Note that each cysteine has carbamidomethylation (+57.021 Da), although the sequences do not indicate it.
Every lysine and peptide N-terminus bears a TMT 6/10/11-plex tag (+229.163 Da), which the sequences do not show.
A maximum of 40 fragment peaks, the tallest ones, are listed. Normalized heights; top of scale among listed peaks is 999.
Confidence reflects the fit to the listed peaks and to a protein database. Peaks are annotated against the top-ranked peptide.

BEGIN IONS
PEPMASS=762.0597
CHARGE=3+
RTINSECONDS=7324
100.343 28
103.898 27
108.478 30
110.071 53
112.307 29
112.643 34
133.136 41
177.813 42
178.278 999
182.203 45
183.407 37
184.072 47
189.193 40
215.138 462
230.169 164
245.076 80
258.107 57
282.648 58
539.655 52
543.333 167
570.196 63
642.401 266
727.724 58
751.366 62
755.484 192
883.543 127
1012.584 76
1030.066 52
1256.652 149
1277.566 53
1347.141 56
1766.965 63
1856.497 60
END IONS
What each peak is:
215.138 → y(2)
543.333 → b(3)
642.401 → b(4)
755.484 → b(5)
883.543 → b(6)
1012.584 → b(7)
1256.652 → b(9)
230.169 → intact tag
Leading candidate: ALEVLQEEDLIDEDDIPV
How sure: 0.90
Monoisotopic mass: 2283.1572 Da
Precursor mass error: +0.0 ppm
Intensity explained: 42%
Cleavages seen: 7 of 17
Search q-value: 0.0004
Neutral mass: 2283.157 Da

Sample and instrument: Species listed for the study: Canis lupus familiaris and Angiostrongylus vasorum. Sample details: material: serum; health: healthy; tmt channels: Angiostrongylus vasorum ESP-treated and PBS control, 5 dogs each; extract: post-polymer N-terminal peptides (TAILS). Peptides were produced with trypsin as the protease. The peptide ions were fragmented by HCD; the mass spectrometer was Orbitrap Fusion Lumos.